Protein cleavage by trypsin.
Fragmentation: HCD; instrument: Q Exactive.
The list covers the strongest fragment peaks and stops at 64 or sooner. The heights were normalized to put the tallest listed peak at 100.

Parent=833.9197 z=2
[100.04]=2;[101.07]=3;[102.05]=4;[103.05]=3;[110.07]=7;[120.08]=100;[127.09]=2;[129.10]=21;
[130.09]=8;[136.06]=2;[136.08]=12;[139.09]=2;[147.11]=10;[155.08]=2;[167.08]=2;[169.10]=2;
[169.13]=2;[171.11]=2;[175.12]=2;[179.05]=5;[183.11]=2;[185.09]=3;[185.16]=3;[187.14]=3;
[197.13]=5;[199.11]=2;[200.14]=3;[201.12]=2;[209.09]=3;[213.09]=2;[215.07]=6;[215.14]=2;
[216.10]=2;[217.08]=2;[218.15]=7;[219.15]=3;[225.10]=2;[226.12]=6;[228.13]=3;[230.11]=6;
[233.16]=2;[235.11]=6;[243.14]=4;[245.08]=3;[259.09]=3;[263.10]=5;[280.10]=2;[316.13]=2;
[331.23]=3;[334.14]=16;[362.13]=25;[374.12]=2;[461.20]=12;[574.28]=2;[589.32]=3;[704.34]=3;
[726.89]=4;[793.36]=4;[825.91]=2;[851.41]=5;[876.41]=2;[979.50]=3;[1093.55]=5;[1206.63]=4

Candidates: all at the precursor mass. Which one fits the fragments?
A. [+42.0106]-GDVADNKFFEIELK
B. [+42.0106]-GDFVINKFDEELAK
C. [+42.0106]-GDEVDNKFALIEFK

B, which is [+42.0106]-GDFVINKFDEELAK.

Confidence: 99%
Fragment annotation: imm F at 120.08, b3 at 362.13, y1-H2O at 129.10, a3 at 334.14, b4 at 461.20, y1 at 147.11, y1-NH3 at 130.09, y2 at 218.15, DF-CO internal at 235.11, b2 at 215.07, DF internal at 263.10, y9 at 1093.55, y7 at 851.41, y12²⁺ at 726.89, y10 at 1206.63, NK internal at 243.14, imm E at 102.05, y5 at 589.32, DE internal at 245.08, y2-H2O at 200.14, y3 at 331.23, EE internal at 259.09, IN internal at 228.13, y8 at 979.50, y6 at 704.34, y2-NH3 at 201.12, b5 at 574.28, DEE internal at 374.12, b1 at 100.04, DE-CO internal at 217.08